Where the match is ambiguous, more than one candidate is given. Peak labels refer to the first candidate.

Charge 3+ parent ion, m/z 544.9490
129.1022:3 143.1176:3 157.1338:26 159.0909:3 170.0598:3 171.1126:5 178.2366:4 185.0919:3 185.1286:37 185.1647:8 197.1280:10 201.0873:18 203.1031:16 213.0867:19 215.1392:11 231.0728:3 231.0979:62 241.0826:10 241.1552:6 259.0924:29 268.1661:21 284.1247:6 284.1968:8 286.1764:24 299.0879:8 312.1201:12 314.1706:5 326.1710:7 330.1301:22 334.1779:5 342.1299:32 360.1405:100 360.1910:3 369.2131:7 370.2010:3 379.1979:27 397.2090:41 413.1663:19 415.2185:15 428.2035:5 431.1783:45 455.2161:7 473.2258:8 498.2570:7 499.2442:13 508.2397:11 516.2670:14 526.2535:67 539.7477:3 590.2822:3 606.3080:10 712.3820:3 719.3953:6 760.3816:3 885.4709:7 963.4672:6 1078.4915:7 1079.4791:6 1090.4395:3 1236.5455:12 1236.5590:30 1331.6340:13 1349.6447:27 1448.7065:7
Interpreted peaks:
y5: 606.31
y6: 719.40
y8: 963.47
y9: 1078.49
y9^2+: 539.75
y11: 1236.56
y12: 1349.64
y13: 1448.71
y14^2+: 760.38
b2: 185.13
b3: 284.20
y1-H2O: 129.10
y8-H2O^2+: 473.23
y12-H2O: 1331.63
a2: 157.13
Matches: {"LAVLGTDDELSDKEK": "firm"}
Monoisotopic mass: 1631.8254 Da; Mass error: -0.1 ppm; Intensity explained: 20%; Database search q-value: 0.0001; Protein's organism: Trichoplusia ni

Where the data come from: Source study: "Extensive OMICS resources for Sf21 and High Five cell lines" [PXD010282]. The study covers Spodoptera frugiperda and Trichoplusia ni. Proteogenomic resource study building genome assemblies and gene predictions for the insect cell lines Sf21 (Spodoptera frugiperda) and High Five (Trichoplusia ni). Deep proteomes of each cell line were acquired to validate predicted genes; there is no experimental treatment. Sample conditions: strain: High Five; material: cells; extract: tryptic peptides, high pH reversed-phase prefractionated; method: MaxQuant Andromeda peak list, HCD FTMS. Peptides were produced with trypsin as the protease. Fragments with a clear isotope pattern were recalculated as singly charged ions.